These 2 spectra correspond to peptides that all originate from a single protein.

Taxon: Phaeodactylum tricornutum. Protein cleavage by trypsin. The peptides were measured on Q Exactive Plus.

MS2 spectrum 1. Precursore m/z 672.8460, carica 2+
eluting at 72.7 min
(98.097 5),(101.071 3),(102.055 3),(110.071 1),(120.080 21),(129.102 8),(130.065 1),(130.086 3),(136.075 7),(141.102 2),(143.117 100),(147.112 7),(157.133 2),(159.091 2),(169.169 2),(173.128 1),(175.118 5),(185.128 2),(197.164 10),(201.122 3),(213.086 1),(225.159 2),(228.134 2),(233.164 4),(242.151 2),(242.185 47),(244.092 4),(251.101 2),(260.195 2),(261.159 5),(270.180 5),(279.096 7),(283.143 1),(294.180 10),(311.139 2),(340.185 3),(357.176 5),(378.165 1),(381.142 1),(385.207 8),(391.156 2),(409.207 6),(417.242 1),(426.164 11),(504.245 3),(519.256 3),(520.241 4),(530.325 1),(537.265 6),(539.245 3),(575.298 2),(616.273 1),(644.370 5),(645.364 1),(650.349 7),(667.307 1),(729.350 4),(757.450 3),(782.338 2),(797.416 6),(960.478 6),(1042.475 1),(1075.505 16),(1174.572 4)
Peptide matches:
1) [Carbamidomethyl]-LVDYFLQDFK (very likely)
Peak annotations: [(143.117, "a1"), (242.185, "a2"), (120.080, "immonium F"), (1075.505, "y8"), (426.164, "internal DYF"), (294.180, "y2"), (129.102, "y1-H2O"), (385.207, "b3"), (279.096, "internal DY"), (136.075, "immonium Y"), (147.112, "y1"), (650.349, "y5"), (409.207, "y3"), (960.478, "y7"), (797.416, "y6"), (537.265, "y4"), (270.180, "b2"), (357.176, "internal LQD"), (261.159, "internal FL"), (233.164, "internal FL-CO"), (520.241, "y4-NH3"), (1174.572, "y9"), (244.092, "internal QD"), (539.245, "internal DYFL"), (101.071, "immonium Q"), (519.256, "y4-H2O"), (504.245, "internal FLQD"), (130.086, "y1-NH3"), (251.101, "internal DY-CO"), (311.139, "internal YF"), (242.151, "internal LQ"), (391.156, "internal QDF"), (283.143, "internal YF-CO"), (378.165, "internal VDY")]

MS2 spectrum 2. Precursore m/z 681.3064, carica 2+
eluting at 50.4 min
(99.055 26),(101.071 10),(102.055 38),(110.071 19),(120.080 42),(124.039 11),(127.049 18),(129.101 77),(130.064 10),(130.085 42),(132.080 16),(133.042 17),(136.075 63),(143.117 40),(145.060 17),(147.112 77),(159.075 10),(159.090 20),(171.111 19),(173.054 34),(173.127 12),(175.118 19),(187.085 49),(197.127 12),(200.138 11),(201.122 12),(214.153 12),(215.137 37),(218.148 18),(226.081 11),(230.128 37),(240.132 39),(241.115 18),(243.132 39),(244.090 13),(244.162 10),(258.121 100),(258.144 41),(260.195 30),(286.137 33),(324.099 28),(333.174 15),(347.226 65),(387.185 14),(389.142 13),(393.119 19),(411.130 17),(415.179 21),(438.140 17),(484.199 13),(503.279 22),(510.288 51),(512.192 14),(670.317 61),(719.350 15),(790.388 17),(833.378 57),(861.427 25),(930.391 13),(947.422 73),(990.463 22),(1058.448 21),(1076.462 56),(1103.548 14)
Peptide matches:
1) N[Deamidated]GLENYC[Carbamidomethyl]YSLK (near certain)
Peak annotations: [(129.101, "y1-H2O"), (147.112, "y1"), (947.422, "y7"), (347.226, "y3"), (136.075, "immonium Y"), (670.317, "y5"), (833.378, "y6"), (1076.462, "y8"), (510.288, "y4"), (130.085, "y1-NH3"), (258.144, "a3"), (143.117, "internal GL-CO"), (243.132, "internal LE"), (102.055, "immonium E"), (215.137, "internal LE-CO"), (173.054, "b2"), (286.137, "b3"), (260.195, "y2"), (324.099, "internal YC[Carbamidomethyl]"), (1058.448, "y8-H2O"), (415.179, "b4"), (393.119, "internal C[Carbamidomethyl]YS-H2O"), (171.111, "internal GL"), (438.140, "internal NYC[Carbamidomethyl]"), (411.130, "internal C[Carbamidomethyl]YS"), (145.060, "a2"), (133.042, "immonium C(cam)"), (512.192, "b5-NH3"), (387.185, "a4"), (930.391, "y7-NH3"), (244.090, "internal EN"), (173.127, "internal SL-CO"), (201.122, "internal SL"), (226.081, "internal EN-H2O")]

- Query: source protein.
  Protein heat shock protein Hsp70 (HSP70A, B7FQ84).

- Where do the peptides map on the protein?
  LVDYFLQDFK (238-247), NGLENYCYSLK (542-552).

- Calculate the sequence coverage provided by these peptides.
  Out of 653 residues, 21; that is 3%.